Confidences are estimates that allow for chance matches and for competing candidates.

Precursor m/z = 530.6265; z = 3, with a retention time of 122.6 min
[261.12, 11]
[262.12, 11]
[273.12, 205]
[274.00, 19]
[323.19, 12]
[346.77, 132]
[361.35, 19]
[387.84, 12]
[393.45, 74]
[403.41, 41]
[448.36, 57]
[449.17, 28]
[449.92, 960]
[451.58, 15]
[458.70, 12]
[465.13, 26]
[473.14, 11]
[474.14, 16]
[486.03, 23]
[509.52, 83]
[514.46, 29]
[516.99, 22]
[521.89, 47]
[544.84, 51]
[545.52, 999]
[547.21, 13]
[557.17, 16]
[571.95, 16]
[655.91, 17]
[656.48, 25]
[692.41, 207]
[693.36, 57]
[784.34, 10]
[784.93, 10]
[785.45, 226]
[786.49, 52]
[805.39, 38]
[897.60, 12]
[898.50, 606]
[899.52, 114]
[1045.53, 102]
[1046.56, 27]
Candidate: [TMTpro]-GFFELFPSVSR (near certain, 99%)
Formula: C70[13C]7H113N15[15N]2O19
Explained intensity: 89%
Backbone bonds with an ion: 6 of 10
Neutral mass: 1588.858 Da
Identified fragments:
273.12: y5²⁺
346.77: y6²⁺
403.41: y7²⁺
448.36: y4
449.92: b5²⁺
509.52: b2
514.46: b6-H2O²⁺
545.52: y5
656.48: b3
692.41: y6
693.36: y6 iso1
785.45: b4
786.49: b4 iso1
805.39: y7
898.50: b5
899.52: b5 iso1
1045.53: b6
1046.56: b6 iso1

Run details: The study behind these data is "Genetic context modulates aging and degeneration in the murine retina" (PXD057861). Species: Mus musculus. Recorded for this sample: material: retina; mixed conditions: nine mouse strains at 4, 12 and 18 months, both sexes, plus pooled carrier channel. Proteolysis: trypsin. Fragmentation was carried out by CID, with Orbitrap Eclipse as the instrument. Fragment masses are of low resolution, good to about 0.5 m/z.